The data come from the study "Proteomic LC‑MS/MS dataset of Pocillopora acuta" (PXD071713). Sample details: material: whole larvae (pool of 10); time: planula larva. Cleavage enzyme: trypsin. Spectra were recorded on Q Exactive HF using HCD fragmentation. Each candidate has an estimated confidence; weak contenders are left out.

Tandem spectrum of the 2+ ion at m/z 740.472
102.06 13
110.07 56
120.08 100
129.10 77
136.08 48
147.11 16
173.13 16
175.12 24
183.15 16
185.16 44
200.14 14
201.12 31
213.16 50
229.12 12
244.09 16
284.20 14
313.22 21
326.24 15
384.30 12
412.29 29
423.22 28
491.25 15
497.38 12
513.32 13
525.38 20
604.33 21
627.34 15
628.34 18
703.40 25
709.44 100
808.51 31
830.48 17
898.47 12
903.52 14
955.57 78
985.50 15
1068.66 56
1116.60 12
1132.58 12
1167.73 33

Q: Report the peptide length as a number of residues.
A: Residues: 13.

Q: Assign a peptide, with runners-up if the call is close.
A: KAIVIFVPVPQIR
Assignment confidence: 99%

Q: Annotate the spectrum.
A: immonium F = 120.08; y6 = 709.44; y8 = 955.57; y9 = 1068.66; int IV = 213.16; int IV-CO = 185.16; y10 = 1167.73; y7 = 808.51; b4 = 412.29; y1 = 175.12; b3 = 313.22; b5 = 525.38; int IVI = 326.24; int AIV = 284.20; b2 = 200.14; y4 = 513.32; a5 = 497.38; a4 = 384.30

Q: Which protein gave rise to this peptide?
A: 40S ribosomal protein S7 (pdam_00024937, A0A3M6TMR9, Pocillopora damicornis), residues 57 to 69 (other genes whose proteins hold it: 1).